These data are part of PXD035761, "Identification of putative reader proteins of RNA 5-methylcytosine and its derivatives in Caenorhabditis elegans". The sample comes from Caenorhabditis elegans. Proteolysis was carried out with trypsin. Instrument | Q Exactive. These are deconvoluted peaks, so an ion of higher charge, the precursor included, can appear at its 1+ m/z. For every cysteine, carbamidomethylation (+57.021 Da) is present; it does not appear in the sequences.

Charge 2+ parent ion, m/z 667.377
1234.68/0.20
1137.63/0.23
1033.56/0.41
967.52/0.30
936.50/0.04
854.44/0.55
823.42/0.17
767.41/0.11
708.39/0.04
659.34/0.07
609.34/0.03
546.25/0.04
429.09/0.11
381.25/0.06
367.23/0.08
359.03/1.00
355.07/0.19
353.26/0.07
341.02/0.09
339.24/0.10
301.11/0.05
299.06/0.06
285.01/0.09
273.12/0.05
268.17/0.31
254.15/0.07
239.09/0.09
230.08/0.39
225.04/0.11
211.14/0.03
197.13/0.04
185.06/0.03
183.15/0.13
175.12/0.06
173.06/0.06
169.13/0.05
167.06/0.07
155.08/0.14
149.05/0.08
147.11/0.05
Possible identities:
  VPGLISGTAYTVR	99%
Theoretical neutral mass: 1332.7402 Da | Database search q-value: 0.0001 | Protein match: Twitchin (unc-22, Q23551) | Position in protein: 4585-4597 | Measured neutral mass: 1332.739 Da
Peak annotations:
1234.68/0.20 "y12+"
1137.63/0.23 "y11+"
1033.56/0.41 "?"
967.52/0.30 "y9+"
936.50/0.04 "?"
854.44/0.55 "y8+"
823.42/0.17 "?"
767.41/0.11 "y7+"
708.39/0.04 "?"
659.34/0.07 "?"
609.34/0.03 "y5+"
546.25/0.04 "?"
429.09/0.11 "?"
381.25/0.06 "int PGLI"
367.23/0.08 "b4+"
359.03/1.00 "?"
355.07/0.19 "?"
353.26/0.07 "?"
341.02/0.09 "?"
339.24/0.10 "a4+"
301.11/0.05 "?"
299.06/0.06 "?"
285.01/0.09 "?"
273.12/0.05 "?"
268.17/0.31 "int PGL"
254.15/0.07 "b3+"
239.09/0.09 "?"
230.08/0.39 "?"
225.04/0.11 "?"
211.14/0.03 "?"
197.13/0.04 "b2+"
185.06/0.03 "?"
183.15/0.13 "?"
175.12/0.06 "y1+"
173.06/0.06 "?"
169.13/0.05 "a2+"
167.06/0.07 "?"
155.08/0.14 "?"
149.05/0.08 "?"
147.11/0.05 "?"